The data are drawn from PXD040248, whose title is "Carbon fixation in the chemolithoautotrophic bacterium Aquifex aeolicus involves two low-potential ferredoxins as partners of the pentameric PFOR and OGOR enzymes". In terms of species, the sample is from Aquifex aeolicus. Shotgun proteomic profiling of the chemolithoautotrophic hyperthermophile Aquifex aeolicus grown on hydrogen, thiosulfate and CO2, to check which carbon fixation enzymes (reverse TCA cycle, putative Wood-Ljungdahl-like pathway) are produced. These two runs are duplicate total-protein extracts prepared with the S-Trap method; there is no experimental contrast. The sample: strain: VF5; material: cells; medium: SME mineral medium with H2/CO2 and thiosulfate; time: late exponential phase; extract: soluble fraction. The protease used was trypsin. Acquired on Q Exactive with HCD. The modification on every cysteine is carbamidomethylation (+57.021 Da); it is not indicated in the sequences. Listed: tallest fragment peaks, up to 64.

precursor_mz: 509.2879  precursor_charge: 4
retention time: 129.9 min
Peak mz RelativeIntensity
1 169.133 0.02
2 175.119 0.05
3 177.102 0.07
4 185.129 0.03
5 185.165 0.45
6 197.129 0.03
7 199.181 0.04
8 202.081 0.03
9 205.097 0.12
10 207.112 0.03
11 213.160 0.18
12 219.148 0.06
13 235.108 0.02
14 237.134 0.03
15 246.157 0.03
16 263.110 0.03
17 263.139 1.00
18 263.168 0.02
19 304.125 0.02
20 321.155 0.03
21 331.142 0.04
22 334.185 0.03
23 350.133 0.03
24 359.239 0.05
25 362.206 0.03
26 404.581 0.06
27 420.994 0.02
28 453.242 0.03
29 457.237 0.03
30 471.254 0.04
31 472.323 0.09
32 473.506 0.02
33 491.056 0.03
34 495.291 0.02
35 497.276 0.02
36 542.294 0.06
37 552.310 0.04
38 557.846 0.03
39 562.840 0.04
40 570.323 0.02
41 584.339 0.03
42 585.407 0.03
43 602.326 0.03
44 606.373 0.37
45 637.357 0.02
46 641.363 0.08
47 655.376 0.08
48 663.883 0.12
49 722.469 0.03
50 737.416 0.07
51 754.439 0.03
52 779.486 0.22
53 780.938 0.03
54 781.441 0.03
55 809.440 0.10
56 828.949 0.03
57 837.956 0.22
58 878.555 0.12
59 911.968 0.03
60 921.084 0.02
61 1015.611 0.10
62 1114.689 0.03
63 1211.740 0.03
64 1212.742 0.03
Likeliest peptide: IVFGGSFDPVHVGHIILAR, 0.99
Theoretical neutral mass: 2033.1211 Da; Backbone bonds with an ion: 17 of 18; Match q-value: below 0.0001; Protein: Probable nicotinate-nucleotide adenylyltransferase (nadD, O66452); Position in protein: 3-21; Species: Aquifex aeolicus; Precursor neutral mass: 2033.122 Da; Residues the ladder does not order: I1-V2
Assignments: a2 185.165 | y11++ 606.373 | y7 779.486 | y16++ 837.956 | b2 213.160 | y8 878.555 | FG internal 205.097 | y12++ 663.883 | y9 1015.611 | y15++ 809.440 | y4 472.323 | y12-NH3++ 655.376 | FG-CO internal 177.102 | y13++ 737.416 | y11+++ 404.581 | y3 359.239 | y1 175.119 | y11 13C 1212.742 | y14++ 13C 781.441 | PVH internal 334.185 | y6 722.469 | y10++ 557.846 | y14++ 780.938 | y16-H2O++ 828.949 | PV internal 197.129 | SFD internal 350.133 | LA internal 185.129 | y10 1114.689 | y11 1211.740 | y5 585.407 | y2 246.157 | VH internal 237.134 | GGS internal 202.081 | SF-CO internal 207.112 | SF internal 235.108 | PV-CO internal 169.133